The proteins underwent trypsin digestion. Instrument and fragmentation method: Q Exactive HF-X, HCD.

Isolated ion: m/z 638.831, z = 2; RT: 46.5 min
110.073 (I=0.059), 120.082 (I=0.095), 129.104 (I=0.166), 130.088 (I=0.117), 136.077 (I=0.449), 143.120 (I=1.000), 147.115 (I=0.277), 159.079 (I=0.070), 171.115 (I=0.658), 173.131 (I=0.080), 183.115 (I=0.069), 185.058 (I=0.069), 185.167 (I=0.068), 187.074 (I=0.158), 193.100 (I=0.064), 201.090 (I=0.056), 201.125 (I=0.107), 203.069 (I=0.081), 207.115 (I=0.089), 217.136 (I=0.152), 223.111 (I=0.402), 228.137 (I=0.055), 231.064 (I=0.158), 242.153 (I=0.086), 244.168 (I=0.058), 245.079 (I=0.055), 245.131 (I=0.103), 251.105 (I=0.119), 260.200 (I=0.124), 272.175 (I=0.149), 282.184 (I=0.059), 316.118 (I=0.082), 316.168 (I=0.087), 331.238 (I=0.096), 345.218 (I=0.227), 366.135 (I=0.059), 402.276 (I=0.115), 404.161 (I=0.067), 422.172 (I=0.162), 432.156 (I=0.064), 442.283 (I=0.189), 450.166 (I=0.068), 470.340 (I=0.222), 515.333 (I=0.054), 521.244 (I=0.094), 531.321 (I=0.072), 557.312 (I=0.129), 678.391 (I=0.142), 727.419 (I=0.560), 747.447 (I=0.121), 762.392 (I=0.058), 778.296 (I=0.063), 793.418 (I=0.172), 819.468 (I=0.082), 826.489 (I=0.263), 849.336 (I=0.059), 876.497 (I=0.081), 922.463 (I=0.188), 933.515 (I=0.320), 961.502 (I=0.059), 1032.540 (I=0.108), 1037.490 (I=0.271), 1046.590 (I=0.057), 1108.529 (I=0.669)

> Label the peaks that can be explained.
y(1) +K 147.115, y(2) +I 260.200, y(4) +PI 470.340, y(6) +NY 747.447, y(7) +E 876.497, y(8) +G 933.515, b(2) +DD 231.064, y(1)-H2O 129.104, y(1)-NH3 130.088, a(2) 203.069, imm. Y 136.077

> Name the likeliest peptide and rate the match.
1) DDLGENYPIIK | 99%
Probable second peptide in the scan: AVADEDFEAALK/2 at m/z 639.82, with b(2) 171.115, b(3) 242.153, y(3) 331.238, y(4) 402.276, y(5) 531.321, y(6) 678.391, y(7) 793.418, y(8) 922.463, y(9) 1037.490, y(10) 1108.529